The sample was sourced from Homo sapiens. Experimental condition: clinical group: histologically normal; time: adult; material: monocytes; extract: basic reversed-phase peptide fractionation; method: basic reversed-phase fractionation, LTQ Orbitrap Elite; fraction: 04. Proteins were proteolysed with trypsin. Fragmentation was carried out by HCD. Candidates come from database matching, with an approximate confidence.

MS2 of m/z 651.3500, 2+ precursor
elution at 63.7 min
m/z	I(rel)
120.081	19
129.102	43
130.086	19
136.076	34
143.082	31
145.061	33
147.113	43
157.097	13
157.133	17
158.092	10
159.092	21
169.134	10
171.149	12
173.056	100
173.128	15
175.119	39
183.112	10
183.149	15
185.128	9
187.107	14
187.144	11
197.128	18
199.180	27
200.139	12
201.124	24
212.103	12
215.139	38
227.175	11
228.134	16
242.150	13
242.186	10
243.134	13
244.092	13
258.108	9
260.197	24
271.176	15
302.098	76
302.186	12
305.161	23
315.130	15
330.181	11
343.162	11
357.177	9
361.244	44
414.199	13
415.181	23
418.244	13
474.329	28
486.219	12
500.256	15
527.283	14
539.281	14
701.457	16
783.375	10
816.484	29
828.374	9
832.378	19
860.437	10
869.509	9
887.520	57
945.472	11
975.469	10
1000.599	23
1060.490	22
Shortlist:
1) [Carbamyl]-EELADQVLTLK (confident)
Modified residues: carbamylation on the N-terminus | Molecular formula: C56H96N14O21 | Precursor error: -1.5 ppm | Share of listed intensity explained: 59% | From protein: E3 ubiquitin-protein ligase BRE1A (RNF20, Q5VTR2) | Residues: 782-792 | Organism: Homo sapiens | Neutral mass: 1300.685 Da | Stretches of unproven order: Q6-V7
Fragment ions: b1 at 173.056, b2 at 302.098, y8 at 887.520, y3 at 361.244, y1 at 147.113, y1-H2O at 129.102, int(LT) at 215.139, a1 at 145.061, y7 at 816.484, y4 at 474.329, y2 at 260.197, y9 at 1000.599, b3 at 415.181, y1-NH3 at 130.086, int(LT-H2O) at 197.128, int(LA-CO) at 157.133, int(QV) at 228.134, y6 at 701.457, int(ADQ) at 315.130, int(ADQV) at 414.199, int(EL) at 243.134, int(DQ) at 244.092, int(QV-CO) at 200.139, b4 at 486.219, int(LT-CO) at 187.144, int(DQV) at 343.162, y2-H2O at 242.186, b7 at 828.374, int(LA) at 185.128, y8-H2O at 869.509